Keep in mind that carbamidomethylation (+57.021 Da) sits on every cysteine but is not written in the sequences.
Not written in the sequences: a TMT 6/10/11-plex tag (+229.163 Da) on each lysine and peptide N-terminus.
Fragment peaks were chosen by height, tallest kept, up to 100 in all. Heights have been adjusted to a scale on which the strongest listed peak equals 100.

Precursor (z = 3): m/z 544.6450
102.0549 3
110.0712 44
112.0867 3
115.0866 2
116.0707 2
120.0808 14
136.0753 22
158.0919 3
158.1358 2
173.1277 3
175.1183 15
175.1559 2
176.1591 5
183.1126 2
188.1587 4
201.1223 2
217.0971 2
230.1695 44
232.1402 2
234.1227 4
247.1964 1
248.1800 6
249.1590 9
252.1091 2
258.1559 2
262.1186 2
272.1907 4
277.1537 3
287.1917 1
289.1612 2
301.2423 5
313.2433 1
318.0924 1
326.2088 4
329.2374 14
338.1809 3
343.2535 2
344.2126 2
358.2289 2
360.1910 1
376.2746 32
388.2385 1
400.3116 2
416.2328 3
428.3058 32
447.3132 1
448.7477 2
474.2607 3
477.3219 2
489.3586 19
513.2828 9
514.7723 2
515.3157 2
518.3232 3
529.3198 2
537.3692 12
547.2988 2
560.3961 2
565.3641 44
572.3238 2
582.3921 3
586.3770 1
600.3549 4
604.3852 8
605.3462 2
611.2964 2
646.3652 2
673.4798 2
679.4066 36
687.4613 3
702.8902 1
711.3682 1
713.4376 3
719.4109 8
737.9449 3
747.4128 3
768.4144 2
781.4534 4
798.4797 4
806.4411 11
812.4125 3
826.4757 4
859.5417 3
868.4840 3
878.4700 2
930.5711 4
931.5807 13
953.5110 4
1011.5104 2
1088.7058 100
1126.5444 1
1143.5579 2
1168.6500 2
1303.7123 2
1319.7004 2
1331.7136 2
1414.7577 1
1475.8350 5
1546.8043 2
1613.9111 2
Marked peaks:
376.2746 → y1 +K
489.3586 → y2 +I
604.3852 → y3 +D
719.4109 → y4 +D
806.4411 → y5 +S
953.5110 → y6 +F
329.2374 → b1 +V
428.3058 → b2 +V
565.3641 → b3 +H
679.4066 → b4 +N
826.4757 → b5 +F
514.7723 → b7²⁺ +SD
1143.5579 → b8 +D
586.3770 → y3-H2O
448.7477 → b6-NH3²⁺
1011.5104 → b7-NH3
301.2423 → a1
400.3116 → a2
537.3692 → a3
798.4797 → a5
234.1227 → internal NF-CO
252.1091 → internal HN
262.1186 → internal NF
318.0924 → internal SDD
110.0712 → imm H
120.0808 → imm F
230.1695 → cleaved tag
Possible peptides: {"VVHNFSDDIK": "high, 99%"}
Mods: only the fixed ones
Chemical formula: C68[13C]8H120N16[15N]2O21
Error: +2.9 ppm
Backbone bonds with an ion: 9 of 9
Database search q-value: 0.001
From protein: Uncharacterized protein (NEMVEDRAFT_v1g167354, A7S7E1)
Residues: 299-308
Species: Nematostella vectensis
Neutral mass: 1630.913 Da
Residues whose order the peaks leave open: none

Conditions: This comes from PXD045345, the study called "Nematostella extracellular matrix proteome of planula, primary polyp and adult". Species of origin: Nematostella vectensis. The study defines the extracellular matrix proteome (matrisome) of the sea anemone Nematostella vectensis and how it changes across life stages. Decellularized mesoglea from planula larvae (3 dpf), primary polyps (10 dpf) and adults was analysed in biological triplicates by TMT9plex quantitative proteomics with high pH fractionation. Sample conditions: material: decellularized mesoglea (extracellular matrix). Protease used: trypsin. Measured on Q Exactive.